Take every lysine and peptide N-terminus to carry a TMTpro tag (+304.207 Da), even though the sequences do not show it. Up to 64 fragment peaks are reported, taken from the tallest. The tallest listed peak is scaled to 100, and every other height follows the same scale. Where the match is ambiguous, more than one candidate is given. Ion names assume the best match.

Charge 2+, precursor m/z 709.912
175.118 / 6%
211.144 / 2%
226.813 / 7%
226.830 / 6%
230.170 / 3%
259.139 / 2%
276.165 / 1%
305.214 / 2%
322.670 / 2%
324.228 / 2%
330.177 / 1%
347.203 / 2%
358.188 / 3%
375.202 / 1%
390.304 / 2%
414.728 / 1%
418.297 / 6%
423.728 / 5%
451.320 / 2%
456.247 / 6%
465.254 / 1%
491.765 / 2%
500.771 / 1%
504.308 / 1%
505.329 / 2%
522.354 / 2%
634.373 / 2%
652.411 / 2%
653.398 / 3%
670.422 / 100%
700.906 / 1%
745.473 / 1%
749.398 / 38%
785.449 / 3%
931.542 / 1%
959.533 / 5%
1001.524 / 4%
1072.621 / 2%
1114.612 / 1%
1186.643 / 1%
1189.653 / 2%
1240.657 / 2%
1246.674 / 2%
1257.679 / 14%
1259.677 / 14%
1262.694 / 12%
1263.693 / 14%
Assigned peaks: 175.12 [y1], 211.14 [internal PL], 259.14 [y2-NH3], 276.17 [y2], 305.21 [cleaved tag], 324.23 [internal PLL], 330.18 [y3-NH3], 347.20 [y3], 390.30 [a1], 418.30 [b1], 505.33 [b2], 634.37 [b3], 652.41 [y6-H2O], 653.40 [y6-NH3], 670.42 [y6], 700.91 [parent-H2O(2+)], 749.40 [b4], 785.45 [y7], 931.54 [a6], 959.53 [b6], 1001.52 [y9], 1072.62 [b7]
What it could be:
  LSEDPLLATR | 99%
Formula: C56[13C]7H108N14[15N]2O20; Backbone bonds with an ion: 8 of 9; Organism: Bdellovibrio bacteriovorus; Residues the ladder does not order: P5-L6

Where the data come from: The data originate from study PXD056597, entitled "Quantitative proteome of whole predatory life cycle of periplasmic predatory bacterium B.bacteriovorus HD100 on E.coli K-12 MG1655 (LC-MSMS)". Taxonomy: Bdellovibrio bacteriovorus HD100. Recorded for this sample: strain: HD100 and K-12 MG1655; material: cell pellet; genotype: wild type; medium: Ca/HEPES buffer. The proteins had been digested by trypsin. The mass spectrometer was Orbitrap Fusion Lumos.